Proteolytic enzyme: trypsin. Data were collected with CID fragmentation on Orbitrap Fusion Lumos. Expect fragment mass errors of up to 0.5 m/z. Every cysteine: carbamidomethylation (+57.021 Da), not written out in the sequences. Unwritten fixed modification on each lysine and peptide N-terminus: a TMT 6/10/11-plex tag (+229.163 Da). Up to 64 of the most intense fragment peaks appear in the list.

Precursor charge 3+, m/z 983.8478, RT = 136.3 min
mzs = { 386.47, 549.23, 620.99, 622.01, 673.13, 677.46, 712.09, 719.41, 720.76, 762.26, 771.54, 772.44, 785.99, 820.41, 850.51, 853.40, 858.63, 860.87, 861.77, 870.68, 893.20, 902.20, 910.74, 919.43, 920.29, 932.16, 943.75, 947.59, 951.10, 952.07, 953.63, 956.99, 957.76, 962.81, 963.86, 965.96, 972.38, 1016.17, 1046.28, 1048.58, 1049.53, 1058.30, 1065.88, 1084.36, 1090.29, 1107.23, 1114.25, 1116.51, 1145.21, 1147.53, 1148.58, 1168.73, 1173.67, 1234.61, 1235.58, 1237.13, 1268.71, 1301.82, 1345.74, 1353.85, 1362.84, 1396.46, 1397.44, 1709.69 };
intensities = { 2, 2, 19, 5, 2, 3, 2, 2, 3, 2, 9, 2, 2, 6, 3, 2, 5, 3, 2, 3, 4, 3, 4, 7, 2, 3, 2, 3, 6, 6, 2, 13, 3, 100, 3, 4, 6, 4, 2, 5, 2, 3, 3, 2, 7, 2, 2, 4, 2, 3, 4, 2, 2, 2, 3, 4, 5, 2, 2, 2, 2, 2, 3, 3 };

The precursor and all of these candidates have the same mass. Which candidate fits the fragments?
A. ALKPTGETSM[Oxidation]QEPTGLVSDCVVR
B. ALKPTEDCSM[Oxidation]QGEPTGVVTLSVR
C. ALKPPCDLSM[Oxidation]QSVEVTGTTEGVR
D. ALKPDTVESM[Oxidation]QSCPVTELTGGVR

C, namely ALKPPCDLSM[Oxidation]QSVEVTGTTEGVR.

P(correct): 99%
Fragment assignments:
y7 719.41
y8 820.41
y9 919.43
y10 1048.58
y11 1147.53
y12 1234.61
y16 1709.69
y20++ 1090.29
y21++ 1268.71
b3 771.54
b7++ 620.99
b8 1353.85
b8++ 677.46
b11++ 858.63
b12++ 902.20
b14++ 1016.17
b5-H2O 947.59
b16-H2O++ 1107.23
b3 M+1 772.44
y9 M+1 920.29
y10 M+1 1049.53